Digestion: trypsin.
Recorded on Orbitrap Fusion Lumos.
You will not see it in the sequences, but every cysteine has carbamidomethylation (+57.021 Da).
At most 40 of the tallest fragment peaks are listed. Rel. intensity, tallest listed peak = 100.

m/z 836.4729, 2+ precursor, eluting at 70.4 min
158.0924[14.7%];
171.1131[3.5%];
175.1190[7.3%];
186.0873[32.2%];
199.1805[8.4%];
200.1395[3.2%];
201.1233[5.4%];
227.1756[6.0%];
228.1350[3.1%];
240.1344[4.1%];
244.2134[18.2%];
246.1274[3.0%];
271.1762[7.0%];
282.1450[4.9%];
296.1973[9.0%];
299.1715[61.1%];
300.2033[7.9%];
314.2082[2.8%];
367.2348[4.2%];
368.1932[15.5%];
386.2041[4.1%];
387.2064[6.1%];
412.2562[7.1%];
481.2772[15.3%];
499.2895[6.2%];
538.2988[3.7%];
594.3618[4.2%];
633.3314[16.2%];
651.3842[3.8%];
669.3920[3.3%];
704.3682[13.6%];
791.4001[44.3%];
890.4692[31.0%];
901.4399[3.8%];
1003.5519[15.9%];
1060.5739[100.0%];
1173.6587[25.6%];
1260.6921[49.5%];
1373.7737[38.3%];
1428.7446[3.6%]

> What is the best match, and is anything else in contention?
NAILSIGLVSAGTQATR (99%)

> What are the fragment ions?
a2	158.0924
int(IG)	171.1131
y1	175.1190
b2	186.0873
int(IL-CO)	199.1805
int(LS)	201.1233
int(IL)	227.1756
a3	271.1762
b3-NH3	282.1450
int(ILS-H2O)	296.1973
b3	299.1715
int(ILS)	314.2082
b4	412.2562
b5-H2O	481.2772
b5	499.2895
b6-H2O	594.3618
y6	633.3314
b7-H2O	651.3842
b7	669.3920
y7	704.3682
y8	791.4001
y9	890.4692
y10	1003.5519
y11	1060.5739
y12	1173.6587
y13	1260.6921
y14	1373.7737

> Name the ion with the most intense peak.
The peak at m/z 1060.5739 belongs to y11, i.e. the last 11 residues (GLVSAGTQATR), charge 1+.

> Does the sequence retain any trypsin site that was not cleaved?
The peptide contains none.

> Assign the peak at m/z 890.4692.
For m/z 890.4692, the assignment is y9: the last 9 residues (VSAGTQATR), charge 1+.